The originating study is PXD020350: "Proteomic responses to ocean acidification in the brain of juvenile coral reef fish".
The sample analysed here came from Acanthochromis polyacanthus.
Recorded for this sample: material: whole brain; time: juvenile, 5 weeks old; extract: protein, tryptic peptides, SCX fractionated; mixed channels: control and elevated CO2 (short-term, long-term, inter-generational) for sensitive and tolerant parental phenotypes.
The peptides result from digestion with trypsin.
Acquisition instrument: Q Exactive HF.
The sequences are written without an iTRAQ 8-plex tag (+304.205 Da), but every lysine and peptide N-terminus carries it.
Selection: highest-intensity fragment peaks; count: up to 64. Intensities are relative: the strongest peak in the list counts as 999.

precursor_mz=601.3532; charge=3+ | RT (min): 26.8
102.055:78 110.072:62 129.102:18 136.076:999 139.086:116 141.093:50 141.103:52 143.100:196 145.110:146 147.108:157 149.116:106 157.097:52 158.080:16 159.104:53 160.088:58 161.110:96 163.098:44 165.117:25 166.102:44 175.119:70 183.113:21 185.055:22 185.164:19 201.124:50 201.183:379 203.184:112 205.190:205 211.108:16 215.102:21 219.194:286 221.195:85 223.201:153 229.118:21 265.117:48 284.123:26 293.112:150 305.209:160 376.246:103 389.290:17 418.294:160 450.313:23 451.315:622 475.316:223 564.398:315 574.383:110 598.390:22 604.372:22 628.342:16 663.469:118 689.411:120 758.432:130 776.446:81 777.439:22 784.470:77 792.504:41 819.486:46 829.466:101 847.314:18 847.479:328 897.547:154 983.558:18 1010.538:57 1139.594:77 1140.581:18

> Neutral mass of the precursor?
In daltons, 1801.038, from (m/z − 1.00728) × 3.

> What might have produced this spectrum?
AVVDSAYEVIK
Match confidence: 99%

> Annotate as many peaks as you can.
451.315	y1
564.398	y2
663.469	y3
792.504	y4
376.246	b1
475.316	b2
574.383	b3
689.411	b4
776.446	b5
847.479	b6
1010.538	b7
1139.594	b8
758.432	b5-H2O
829.466	b6-H2O
819.486	a6
201.124	int(EV-CO)
211.108	int(EV-H2O)
215.102	int(VD)
229.118	int(EV)
265.117	int(YE-CO)
293.112	int(YE)
102.055	imm. E
136.076	imm. Y
305.209	cleaved tag

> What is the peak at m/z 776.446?
The peak at m/z 776.446 is b5: the first 5 residues (AVVDS), charge 1+.

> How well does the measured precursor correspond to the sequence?
m/z calculated: 601.3555. Resulting error: -3.8 ppm.